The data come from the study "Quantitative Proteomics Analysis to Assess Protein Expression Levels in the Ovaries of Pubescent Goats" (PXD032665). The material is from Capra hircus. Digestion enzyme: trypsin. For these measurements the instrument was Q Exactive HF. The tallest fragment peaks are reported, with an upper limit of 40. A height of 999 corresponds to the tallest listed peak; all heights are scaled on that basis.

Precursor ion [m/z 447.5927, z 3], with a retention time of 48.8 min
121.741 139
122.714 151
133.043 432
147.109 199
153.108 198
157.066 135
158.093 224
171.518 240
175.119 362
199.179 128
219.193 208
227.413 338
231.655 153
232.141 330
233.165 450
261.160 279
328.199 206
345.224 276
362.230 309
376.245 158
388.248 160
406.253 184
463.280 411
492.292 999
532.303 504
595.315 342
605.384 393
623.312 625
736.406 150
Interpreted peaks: {"y1": 175.12, "y2": 232.14, "y3": 345.22, "y4": 492.29, "y5": 605.38, "b1": 406.25, "b2": 463.28, "b3": 623.31, "b4": 736.41, "y1-NH3": 158.09, "y3-NH3": 328.20, "a3": 595.32, "LF-CO internal": 233.17, "LF internal": 261.16, "immonium C(cam)": 133.04}
What it could be:
- [+304.2054]-TGC[+57.0215]LLFLGR 99%
Monoisotopic mass: 1339.7589 Da
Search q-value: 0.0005
Residues the ladder does not order: none